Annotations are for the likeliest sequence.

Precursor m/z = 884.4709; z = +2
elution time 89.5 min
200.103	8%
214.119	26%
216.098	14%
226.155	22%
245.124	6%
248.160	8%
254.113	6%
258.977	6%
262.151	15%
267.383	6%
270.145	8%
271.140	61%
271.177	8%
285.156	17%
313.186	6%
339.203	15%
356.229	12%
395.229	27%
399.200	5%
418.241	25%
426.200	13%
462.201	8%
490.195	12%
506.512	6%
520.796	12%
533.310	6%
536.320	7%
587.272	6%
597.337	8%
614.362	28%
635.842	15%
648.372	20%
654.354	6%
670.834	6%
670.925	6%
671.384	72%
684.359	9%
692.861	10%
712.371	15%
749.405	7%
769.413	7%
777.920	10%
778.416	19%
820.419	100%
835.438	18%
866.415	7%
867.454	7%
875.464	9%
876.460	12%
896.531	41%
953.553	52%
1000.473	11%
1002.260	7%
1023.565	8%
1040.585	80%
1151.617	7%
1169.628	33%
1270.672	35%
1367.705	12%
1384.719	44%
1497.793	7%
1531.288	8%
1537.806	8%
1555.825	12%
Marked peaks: y2 = 262.151; y4 = 418.241; y6 = 614.362; y7 = 671.384; y9 = 896.531; y10 = 953.553; y11 = 1040.585; y11++ = 520.796; y12 = 1169.628; y13 = 1270.672; y13++ = 635.842; y14 = 1384.719; y14++ = 692.861; y15 = 1497.793; y15++ = 749.405; y16++ = 777.920; b2 = 214.119; b3 = 271.140; y2-NH3 = 245.124; y6-NH3 = 597.337; y7-NH3 = 654.354; y11-NH3 = 1023.565; y12-H2O = 1151.617; y16-NH3 = 1537.806; b3-NH3 = 254.113; parent-H2O++ = 875.464; internal-NT = 216.098; internal-PK = 226.155; internal-NGL = 285.156; internal-NGLN = 399.200; internal-PKGPVG = 536.320; y16++ iso1 = 778.416
Suggested sequence: VNGLNTESGPKGPVGVSR
P(correct): 99%
Modifications: none; Chemical formula: C74H126N24O26; Precursor error: -0.1 ppm; Matched intensity: 63%; Bond coverage: 12 of 17; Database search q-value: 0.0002; Neutral mass: 1766.927 Da; Order not shown by the fragments: V1-N2, P10-K11, P13-V14, G15-V16, S17-R18

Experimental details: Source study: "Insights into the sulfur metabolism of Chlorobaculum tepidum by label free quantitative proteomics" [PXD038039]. Sample species: Chlorobaculum tepidum TLS. The sample: material: whole cell lysate; time: 40 hours post incubation. enzyme=trypsin. How were the ions fragmented? By HCD.